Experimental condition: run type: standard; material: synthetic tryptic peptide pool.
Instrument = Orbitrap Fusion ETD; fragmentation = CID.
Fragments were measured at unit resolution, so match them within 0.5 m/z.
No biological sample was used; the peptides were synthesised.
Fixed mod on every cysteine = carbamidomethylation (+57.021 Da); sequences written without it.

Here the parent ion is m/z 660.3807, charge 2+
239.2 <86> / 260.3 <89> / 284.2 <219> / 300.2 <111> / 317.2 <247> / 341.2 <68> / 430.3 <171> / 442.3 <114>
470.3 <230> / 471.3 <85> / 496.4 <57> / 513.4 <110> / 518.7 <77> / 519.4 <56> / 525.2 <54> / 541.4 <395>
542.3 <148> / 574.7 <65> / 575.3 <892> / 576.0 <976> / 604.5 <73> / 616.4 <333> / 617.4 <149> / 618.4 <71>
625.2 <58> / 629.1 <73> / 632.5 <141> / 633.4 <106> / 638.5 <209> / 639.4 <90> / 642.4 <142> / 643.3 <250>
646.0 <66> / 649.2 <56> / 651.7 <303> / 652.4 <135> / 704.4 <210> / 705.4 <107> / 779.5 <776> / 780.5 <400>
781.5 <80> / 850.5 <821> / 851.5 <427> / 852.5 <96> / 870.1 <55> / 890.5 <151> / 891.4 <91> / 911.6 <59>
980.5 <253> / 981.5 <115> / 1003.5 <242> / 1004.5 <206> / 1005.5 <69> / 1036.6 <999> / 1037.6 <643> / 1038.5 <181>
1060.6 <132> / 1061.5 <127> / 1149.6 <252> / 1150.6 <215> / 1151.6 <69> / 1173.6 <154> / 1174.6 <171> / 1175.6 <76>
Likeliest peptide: AVIWAYWLGLK
Chance of being right: 0.99
PTMs: none; Chemical formula: C68H98N14O13; Mass error: +2.3 ppm; Matched intensity: 68%; Bond coverage: 10 of 10; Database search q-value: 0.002; Measured neutral mass: 1318.747 Da
What each peak is: [(1036.6, "y8"), (575.3, "y9++"), (850.5, "y7"), (779.5, "y6"), (1037.6, "y8 13C"), (851.5, "y7 13C"), (780.5, "y6 13C"), (541.4, "b5"), (616.4, "y5"), (651.7, "precursor-H2O++"), (1149.6, "y9"), (317.2, "y3"), (1003.5, "b8"), (470.3, "b4"), (284.2, "b3"), (1150.6, "y9 13C"), (704.4, "b6"), (430.3, "y4"), (1173.6, "b10"), (890.5, "b7"), (617.4, "y5 13C"), (542.3, "b5 13C"), (1060.6, "b9"), (442.3, "a4"), (300.2, "y3-NH3"), (705.4, "b6 13C"), (891.4, "b7 13C"), (260.3, "y2"), (471.3, "b4 13C"), (518.7, "y8++"), (625.2, "y10++")]